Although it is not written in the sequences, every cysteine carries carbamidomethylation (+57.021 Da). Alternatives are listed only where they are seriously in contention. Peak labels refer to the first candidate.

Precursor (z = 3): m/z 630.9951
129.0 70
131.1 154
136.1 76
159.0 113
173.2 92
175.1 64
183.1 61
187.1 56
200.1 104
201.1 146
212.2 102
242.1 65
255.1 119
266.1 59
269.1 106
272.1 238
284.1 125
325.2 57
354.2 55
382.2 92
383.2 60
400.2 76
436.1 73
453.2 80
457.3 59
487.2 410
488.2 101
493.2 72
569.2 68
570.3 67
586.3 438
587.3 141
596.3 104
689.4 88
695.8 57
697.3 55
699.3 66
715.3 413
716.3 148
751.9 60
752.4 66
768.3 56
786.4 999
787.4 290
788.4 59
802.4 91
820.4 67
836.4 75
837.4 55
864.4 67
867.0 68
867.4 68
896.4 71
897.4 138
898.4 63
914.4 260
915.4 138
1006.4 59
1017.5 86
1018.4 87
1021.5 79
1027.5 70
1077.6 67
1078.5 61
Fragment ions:
y(1) +R	175.1
y(2) +P	272.1
y(3) +Q	400.2
y(4) +S	487.2
y(5) +V	586.3
y(6) +E	715.3
y(7) +A	786.4
y(8) +Q	914.4
y(9) +L	1027.5
b(2) +LS	201.1
b(5) +TFF	596.3
b(8) +GPN	864.4
y(2)-NH3	255.1
y(3)-H2O	382.2
y(5)-NH3	569.2
y(6)-H2O	697.3
y(7)-H2O	768.3
y(8)-H2O	896.4
y(8)-NH3	897.4
b(2)-H2O	183.1
b(3)-H2O	284.1
a(2)	173.2
y(4) 13C	488.2
y(5) 13C	587.3
y(6) 13C	716.3
y(7) 13C	787.4
y(8)-NH3 13C	898.4
y(8) 13C	915.4
Best hit: LSTFFGPNLQAEVSQPR [0.99]
Calculated mass: 1889.9636 Da; Precursor error: -0.0 ppm; Bonds covered: 11 of 16; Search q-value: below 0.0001

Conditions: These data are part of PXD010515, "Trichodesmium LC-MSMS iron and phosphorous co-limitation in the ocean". The origin of the sample is Trichodesmium erythraeum IMS101. The proteins had been digested by trypsin. Tandem mass spectra were obtained on Orbitrap Fusion. Fragment masses are of low resolution, good to about 0.5 m/z.